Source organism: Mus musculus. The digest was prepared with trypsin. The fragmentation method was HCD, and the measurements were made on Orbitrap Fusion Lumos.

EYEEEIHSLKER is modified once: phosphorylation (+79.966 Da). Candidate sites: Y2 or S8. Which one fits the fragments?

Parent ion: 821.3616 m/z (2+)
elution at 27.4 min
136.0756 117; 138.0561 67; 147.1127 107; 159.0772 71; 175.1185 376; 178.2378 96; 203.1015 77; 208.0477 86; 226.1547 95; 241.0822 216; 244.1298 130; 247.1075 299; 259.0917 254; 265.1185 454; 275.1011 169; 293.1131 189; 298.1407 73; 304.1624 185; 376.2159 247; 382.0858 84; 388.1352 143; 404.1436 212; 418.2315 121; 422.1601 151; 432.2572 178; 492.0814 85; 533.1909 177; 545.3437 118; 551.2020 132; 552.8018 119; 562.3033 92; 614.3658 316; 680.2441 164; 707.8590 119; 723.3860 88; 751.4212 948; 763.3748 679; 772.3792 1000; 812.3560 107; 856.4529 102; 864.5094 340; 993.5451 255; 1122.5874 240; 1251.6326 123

The location is S8: EYEEEIHS[+79.9663]LKER. The ion evidence from b2 at 293.1131, b3 at 422.1601 and b5 at 680.2441 matches a modified S8 and not a modification on Y2.

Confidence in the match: 0.99
Peaks accounted for:
* 175.1185 = y1
* 304.1624 = y2
* 432.2572 = y3
* 545.3437 = y4
* 293.1131 = b2
* 422.1601 = b3
* 551.2020 = b4
* 680.2441 = b5
* 614.3658 = y5-98
* 751.4212 = y6-98
* 376.2159 = y6-98^2
* 864.5094 = y7-98
* 993.5451 = y8-98
* 1122.5874 = y9-98
* 1251.6326 = y10-98
* 707.8590 = y11-98^2
* 275.1011 = b2-18
* 404.1436 = b3-18
* 533.1909 = b4-18
* 265.1185 = a2
* 772.3792 = precursor-98^2
* 812.3560 = precursor-18^2
* 241.0822 = internal EE-18
* 259.0917 = internal EE
* 388.1352 = internal EEE
* 136.0756 = imm. Y